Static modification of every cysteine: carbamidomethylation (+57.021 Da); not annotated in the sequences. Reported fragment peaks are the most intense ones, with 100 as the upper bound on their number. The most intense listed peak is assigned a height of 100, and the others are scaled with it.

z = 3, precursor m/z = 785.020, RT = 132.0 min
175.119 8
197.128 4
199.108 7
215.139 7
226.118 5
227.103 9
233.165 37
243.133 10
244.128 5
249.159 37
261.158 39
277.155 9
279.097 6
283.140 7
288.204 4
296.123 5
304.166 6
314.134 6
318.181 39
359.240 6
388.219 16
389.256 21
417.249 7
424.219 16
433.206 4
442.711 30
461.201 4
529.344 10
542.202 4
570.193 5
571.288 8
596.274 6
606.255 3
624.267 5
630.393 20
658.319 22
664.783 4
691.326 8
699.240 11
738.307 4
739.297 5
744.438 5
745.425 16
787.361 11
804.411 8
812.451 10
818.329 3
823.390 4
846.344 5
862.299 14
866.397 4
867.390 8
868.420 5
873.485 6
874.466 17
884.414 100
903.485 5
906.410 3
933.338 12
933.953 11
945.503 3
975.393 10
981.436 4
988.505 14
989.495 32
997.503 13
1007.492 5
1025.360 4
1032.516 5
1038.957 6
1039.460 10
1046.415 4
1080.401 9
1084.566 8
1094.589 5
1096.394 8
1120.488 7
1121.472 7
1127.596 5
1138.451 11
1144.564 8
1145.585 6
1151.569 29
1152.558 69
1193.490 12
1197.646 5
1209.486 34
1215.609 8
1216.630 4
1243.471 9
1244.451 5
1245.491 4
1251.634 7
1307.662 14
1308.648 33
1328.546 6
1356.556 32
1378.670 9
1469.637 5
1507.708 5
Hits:
  IYDADMHEYAFLPESFYNK	secure, 99%
Molecular formula: C110H149N23O33S | Calculated mass: 2352.0409 Da | Share of listed intensity explained: 40% | Bond coverage: 14 of 18 | Species: Aquifex aeolicus | Order not shown by the fragments: A4-H7, N18-K19
Annotation: y2-NH3 = 244.13, a2 = 249.16, y2 = 261.16, b2 = 277.16, int. PES-H2O = 296.12, int. PES = 314.13, y3 = 424.22, y7 2+ = 442.71, int. PESF = 461.20, y4 = 571.29, int. PESFY = 624.27, y5 = 658.32, int. PESFYN = 738.31, y6 = 787.36, b7 = 846.34, y7-H2O = 866.40, y7-NH3 = 867.39, y7 = 884.41, b8 = 975.39, y16 2+ = 981.44, y8 = 997.50, y17 2+ = 1038.96, y17 2+ 13C = 1039.46, y18 2+ = 1120.49, b9 = 1138.45, y9 = 1144.56, b10 = 1209.49, y10 = 1215.61, b11 = 1356.56, y11 = 1378.67, b12 = 1469.64, y12 = 1507.71

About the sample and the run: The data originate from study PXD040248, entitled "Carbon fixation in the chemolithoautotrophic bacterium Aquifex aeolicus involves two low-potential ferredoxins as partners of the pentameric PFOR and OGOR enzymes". The specimen is from Aquifex aeolicus. Recorded for this sample: strain: VF5; material: cells; medium: SME mineral medium with thiosulfate under H2/CO2; time: late exponential phase; extract: total protein extract (5% SDS), S-Trap digestion. Digestion enzyme: trypsin. Instrument = Q Exactive; fragmentation = HCD.